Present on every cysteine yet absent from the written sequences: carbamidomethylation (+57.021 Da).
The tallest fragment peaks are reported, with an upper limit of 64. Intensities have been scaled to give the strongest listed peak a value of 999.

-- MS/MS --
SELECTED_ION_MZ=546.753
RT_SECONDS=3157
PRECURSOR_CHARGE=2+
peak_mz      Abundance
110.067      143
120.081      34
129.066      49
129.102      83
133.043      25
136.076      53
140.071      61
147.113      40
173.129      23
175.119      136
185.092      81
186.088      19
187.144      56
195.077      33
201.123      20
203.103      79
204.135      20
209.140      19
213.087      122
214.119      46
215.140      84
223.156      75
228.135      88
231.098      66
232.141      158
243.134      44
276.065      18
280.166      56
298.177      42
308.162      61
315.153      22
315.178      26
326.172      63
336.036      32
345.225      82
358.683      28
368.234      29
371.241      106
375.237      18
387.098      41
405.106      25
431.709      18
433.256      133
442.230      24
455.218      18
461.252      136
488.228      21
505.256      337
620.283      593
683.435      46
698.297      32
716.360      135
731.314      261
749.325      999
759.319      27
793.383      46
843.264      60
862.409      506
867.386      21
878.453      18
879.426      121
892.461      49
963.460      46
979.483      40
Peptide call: ETIEDCIGR
Est. probability: 0.99
Mods: only the fixed ones
Chemical formula: C43H73N13O18S
Matched intensity: 63%
Backbone bonds with an ion: 8 of 8
Precursor neutral mass: 1091.491 Da
Residues the ladder does not order: none
Fragment assignments: 133.043 imm(C(cam)); 175.119 y1; 187.144 internal-TI-CO; 203.103 a2; 213.087 b2-H2O; 215.140 internal-TI; 231.098 b2; 232.141 y2; 243.134 internal-IE; 276.065 internal-DC; 326.172 b3-H2O; 345.225 y3; 387.098 internal-EDC-H2O; 405.106 internal-EDC; 431.709 y7++; 455.218 b4-H2O; 488.228 y4-NH3; 505.256 y4; 620.283 y5; 731.314 y6-H2O; 749.325 y6; 862.409 y7; 963.460 y8

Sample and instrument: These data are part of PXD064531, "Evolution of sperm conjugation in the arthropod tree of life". Digestion protease: trypsin. MS used: Orbitrap Fusion Lumos.